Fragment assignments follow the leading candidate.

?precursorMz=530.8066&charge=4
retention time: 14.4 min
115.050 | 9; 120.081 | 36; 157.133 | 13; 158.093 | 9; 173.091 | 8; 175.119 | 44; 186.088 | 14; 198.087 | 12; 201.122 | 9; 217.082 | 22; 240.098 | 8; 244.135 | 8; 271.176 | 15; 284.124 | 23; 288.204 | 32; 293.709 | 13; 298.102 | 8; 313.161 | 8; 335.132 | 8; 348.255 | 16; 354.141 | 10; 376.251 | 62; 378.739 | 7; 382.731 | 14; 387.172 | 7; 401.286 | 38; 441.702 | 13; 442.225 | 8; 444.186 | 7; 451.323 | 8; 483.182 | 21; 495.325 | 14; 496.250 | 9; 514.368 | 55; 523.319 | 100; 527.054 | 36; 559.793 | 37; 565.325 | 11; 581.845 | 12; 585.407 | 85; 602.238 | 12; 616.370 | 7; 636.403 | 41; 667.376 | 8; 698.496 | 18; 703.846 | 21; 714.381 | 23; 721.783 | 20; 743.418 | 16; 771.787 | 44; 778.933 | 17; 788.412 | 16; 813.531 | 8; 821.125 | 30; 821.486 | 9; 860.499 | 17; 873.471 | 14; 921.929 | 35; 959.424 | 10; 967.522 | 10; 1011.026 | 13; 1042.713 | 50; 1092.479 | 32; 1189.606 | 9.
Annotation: 175.119: y1 | 288.204: y2 | 401.286: y3 | 514.368: y4 | 585.407: y5 | 698.496: y6 | 376.251: b1 | 523.319: b2 | 636.403: b3 | 821.486: b5 | 158.093: y1-NH3 | 271.176: y2-NH3 | 860.499: b6-H2O | 1189.606: b9-NH3 | 348.255: a1 | 495.325: a2 | 115.050: GG internal | 173.091: AT internal | 186.088: QG internal | 217.082: TD internal | 120.081: immonium F
Proposed sequence: [+304.2071]-AFLQGGQEATDIALLLR
Match probability: 0.99
Next best: -
PTMs: a TMTpro tag on the N-terminus
Molecular formula: C89[13C]7H159N23[15N]2O28
Monoisotopic mass: 2119.1962 Da
Mass error: +0.5 ppm
Share of listed intensity explained: 48%
Observed mass: 2119.197 Da
Order taken from the database: Q4-G5, G6-D11

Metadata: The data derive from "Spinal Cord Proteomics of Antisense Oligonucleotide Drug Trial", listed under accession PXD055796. The sample under study is from Homo sapiens. Recorded for this sample: run type: fraction series; material: spinal cord tissue; extract: high-pH reversed-phase peptide fraction; fraction: 06. Proteins were cut into peptides with trypsin. These are HCD spectra acquired on Orbitrap Astral.